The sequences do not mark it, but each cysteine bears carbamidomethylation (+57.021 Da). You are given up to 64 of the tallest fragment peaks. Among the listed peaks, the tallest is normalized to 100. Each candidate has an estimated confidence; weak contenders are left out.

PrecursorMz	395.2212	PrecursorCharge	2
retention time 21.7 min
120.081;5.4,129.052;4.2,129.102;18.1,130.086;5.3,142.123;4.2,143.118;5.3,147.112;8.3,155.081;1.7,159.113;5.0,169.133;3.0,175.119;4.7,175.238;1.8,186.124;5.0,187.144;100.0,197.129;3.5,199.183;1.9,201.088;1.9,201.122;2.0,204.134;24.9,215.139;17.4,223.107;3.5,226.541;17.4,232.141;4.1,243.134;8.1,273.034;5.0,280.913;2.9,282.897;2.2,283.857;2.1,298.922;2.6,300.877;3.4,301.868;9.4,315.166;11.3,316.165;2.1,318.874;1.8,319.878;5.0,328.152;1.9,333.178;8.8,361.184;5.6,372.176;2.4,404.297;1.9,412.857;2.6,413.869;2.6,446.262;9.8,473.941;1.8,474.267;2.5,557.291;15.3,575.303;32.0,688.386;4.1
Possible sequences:
1) TIELEGK (prob. 99%)
Calculated mass: 788.4280 Da; Share of listed intensity explained: 69%; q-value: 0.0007
Ions assigned:
120.081;5.4 unknown,129.052;4.2 unknown,129.102;18.1 y(1)-H2O,130.086;5.3 y(1)-NH3,142.123;4.2 unknown,143.118;5.3 unknown,147.112;8.3 y(1),155.081;1.7 unknown,159.113;5.0 unknown,169.133;3.0 unknown,175.119;4.7 unknown,175.238;1.8 unknown,186.124;5.0 y(2)-H2O,187.144;100.0 a(2),197.129;3.5 b(2)-H2O,199.183;1.9 unknown,201.088;1.9 unknown,201.122;2.0 unknown,204.134;24.9 y(2),215.139;17.4 b(2),223.107;3.5 unknown,226.541;17.4 unknown,232.141;4.1 unknown,243.134;8.1 IE internal,273.034;5.0 unknown,280.913;2.9 unknown,282.897;2.2 unknown,283.857;2.1 unknown,298.922;2.6 unknown,300.877;3.4 unknown,301.868;9.4 unknown,315.166;11.3 y(3)-H2O,316.165;2.1 unknown,318.874;1.8 unknown,319.878;5.0 unknown,328.152;1.9 unknown,333.178;8.8 y(3),361.184;5.6 unknown,372.176;2.4 ELE internal,404.297;1.9 unknown,412.857;2.6 unknown,413.869;2.6 unknown,446.262;9.8 y(4),473.941;1.8 unknown,474.267;2.5 unknown,557.291;15.3 y(5)-H2O,575.303;32.0 y(5),688.386;4.1 y(6)

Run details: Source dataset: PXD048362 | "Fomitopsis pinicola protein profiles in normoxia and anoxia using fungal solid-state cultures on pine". The sample derives from Fomitopsis pinicola. Digested with trypsin. The mass spectrometer used for acquisition was Orbitrap Exploris 480.